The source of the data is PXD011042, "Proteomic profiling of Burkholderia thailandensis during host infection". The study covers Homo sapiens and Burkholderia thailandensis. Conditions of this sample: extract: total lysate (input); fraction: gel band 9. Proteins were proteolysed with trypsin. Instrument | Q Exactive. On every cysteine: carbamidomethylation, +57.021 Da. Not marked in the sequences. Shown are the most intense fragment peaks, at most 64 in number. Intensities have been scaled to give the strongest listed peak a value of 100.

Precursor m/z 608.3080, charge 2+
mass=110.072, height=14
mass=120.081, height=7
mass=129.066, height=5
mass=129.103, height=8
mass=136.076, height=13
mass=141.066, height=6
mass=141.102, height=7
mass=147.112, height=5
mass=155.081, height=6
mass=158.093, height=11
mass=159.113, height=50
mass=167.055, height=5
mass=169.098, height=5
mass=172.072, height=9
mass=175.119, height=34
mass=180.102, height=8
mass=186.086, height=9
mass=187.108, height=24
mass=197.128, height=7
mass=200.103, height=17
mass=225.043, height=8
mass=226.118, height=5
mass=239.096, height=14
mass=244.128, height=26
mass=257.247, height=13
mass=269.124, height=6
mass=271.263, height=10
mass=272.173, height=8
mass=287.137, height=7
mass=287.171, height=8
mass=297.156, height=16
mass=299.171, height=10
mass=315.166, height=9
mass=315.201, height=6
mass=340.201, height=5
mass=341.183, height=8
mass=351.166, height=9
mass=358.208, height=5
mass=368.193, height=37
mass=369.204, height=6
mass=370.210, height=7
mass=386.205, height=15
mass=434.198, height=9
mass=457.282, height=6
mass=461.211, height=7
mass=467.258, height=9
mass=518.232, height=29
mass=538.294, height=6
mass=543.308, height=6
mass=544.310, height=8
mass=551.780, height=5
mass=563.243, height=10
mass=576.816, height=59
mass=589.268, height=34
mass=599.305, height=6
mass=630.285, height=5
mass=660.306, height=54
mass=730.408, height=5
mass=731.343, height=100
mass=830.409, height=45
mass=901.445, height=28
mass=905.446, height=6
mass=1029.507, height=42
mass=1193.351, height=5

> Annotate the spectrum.
175.119 → y1 +R
461.211 → y4 +GND
518.232 → y5 +G
589.268 → y6 +A
660.306 → y7 +A
731.343 → y8 +A
830.409 → y9 +V
901.445 → y10 +A
1029.507 → y12 +GA
187.108 → b2 +SV
244.128 → b3 +G
315.166 → b4 +A
386.205 → b5 +A
158.093 → y1-NH3
169.098 → b2-H2O
226.118 → b3-H2O
297.156 → b4-H2O
368.193 → b5-H2O
467.258 → b6-H2O
538.294 → b7-H2O
159.113 → a2
287.171 → a4
358.208 → a5
599.305 → precursor-H2O^2+
129.066 → internal GA
172.072 → internal GN
186.086 → internal AGG
200.103 → internal GAA
299.171 → internal VGAA

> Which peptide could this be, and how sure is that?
{"SVGAAVAAAGGNDR": "99%"}

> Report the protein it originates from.
TonB-dependent heme/hemoglobin receptor family protein (BTH_II2139, Q2T3C2, Burkholderia thailandensis), residues 231 to 244.

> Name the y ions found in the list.
y1, y4, y5, y6, y7, y8, y9, y10 and y12.